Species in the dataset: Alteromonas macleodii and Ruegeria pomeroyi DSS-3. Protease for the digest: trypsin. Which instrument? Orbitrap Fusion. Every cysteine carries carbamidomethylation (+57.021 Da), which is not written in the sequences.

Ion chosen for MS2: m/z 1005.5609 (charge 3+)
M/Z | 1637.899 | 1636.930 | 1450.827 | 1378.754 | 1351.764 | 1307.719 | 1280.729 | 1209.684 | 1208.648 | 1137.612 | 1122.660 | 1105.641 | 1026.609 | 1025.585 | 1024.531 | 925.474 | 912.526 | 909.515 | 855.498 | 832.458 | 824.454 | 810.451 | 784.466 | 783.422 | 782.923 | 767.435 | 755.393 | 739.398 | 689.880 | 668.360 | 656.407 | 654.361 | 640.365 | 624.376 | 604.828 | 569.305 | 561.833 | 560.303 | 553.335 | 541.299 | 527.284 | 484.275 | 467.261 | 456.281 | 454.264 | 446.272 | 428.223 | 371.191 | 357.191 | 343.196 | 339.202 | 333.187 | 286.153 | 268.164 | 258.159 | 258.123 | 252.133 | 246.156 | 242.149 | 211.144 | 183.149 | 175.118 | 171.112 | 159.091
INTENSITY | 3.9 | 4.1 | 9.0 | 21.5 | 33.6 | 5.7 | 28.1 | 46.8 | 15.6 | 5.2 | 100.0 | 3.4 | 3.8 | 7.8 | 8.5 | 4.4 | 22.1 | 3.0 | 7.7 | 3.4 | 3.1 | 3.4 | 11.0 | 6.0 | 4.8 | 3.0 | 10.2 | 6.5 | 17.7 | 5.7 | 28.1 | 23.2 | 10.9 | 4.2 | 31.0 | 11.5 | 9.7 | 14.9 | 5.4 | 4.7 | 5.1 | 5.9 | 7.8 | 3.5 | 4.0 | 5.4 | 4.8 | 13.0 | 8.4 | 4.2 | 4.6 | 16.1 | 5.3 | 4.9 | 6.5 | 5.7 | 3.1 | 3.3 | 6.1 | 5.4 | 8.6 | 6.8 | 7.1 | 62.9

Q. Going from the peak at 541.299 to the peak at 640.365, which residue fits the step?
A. The gap equals 99.066 and corresponds to valine (V), which has a residue mass of 99.068.

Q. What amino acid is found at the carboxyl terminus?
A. R, arginine.

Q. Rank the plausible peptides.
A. IGAELGVDPATLAVAWVAASPLGAQPIISAR (confidence 99%)

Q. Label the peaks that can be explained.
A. 159.091 (imm(W)); 171.112 (b2); 175.118 (y1); 183.149 (int(PL-28)); 211.144 (int(PL)); 242.149 (b3); 246.156 (y2); 258.123 (int(AW)); 258.159 (int(WV-28)); 268.164 (int(PLG)); 286.153 (int(WV)); 333.187 (y3); 339.202 (int(QPI)); 343.196 (a4); 357.191 (int(VAW)); 371.191 (b4); 446.272 (y4); 454.264 (int(PATLA)); 456.281 (a5); 467.261 (int(PLGAQ)); 484.275 (b5); 541.299 (b6); 553.335 (int(PATLAV)); 561.833 (y11^2); 640.365 (b7); 656.407 (y6); 755.393 (b8); 767.435 (y7-17); 784.466 (y7); 810.451 (y16-17^2); 855.498 (y8); 912.526 (y9); 1024.531 (b11); 1105.641 (y11-17); 1122.660 (y11); 1137.612 (b12); 1208.648 (b13); 1209.684 (y12); 1280.729 (y13); 1307.719 (b14); 1351.764 (y14); 1378.754 (b15); 1450.827 (y15)